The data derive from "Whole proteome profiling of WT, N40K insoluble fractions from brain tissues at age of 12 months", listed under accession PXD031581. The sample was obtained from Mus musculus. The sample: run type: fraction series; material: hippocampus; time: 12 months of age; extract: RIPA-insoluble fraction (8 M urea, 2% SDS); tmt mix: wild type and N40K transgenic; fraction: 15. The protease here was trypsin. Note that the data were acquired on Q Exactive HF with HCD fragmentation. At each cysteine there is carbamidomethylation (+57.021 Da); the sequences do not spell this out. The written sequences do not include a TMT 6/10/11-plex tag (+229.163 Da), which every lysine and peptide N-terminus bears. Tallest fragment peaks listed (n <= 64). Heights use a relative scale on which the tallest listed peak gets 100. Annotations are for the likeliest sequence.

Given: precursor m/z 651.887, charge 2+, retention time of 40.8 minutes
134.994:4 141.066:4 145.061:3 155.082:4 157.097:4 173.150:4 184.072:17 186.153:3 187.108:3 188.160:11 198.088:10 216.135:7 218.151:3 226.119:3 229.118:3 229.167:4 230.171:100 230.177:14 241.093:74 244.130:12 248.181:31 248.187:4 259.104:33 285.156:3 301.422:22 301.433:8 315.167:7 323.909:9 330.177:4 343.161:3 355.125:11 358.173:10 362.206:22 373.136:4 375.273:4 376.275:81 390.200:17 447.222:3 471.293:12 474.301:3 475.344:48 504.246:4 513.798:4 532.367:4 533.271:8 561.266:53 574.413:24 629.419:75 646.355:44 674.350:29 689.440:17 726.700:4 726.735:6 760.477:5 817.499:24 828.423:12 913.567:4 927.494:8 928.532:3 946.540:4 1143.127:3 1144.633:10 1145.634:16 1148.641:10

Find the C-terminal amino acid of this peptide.
That is lysine (K).

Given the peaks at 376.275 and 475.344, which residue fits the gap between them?
Taking the difference yields 99.069, in agreement with valine (V), residue mass 99.068.

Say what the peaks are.
y1 376.275, y2 475.344, y3 532.367, y4 629.419, y8 913.567, b1 390.200, b2 447.222, b3 504.246, b4 561.266, b5 674.350, b7 828.423, b8 927.494, a1 362.206, a4 533.271, a5 646.355, internal GGGL 285.156, intact tag 230.171

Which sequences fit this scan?
CGGGLPGVK
How sure: 0.99
Runners-up: none in contention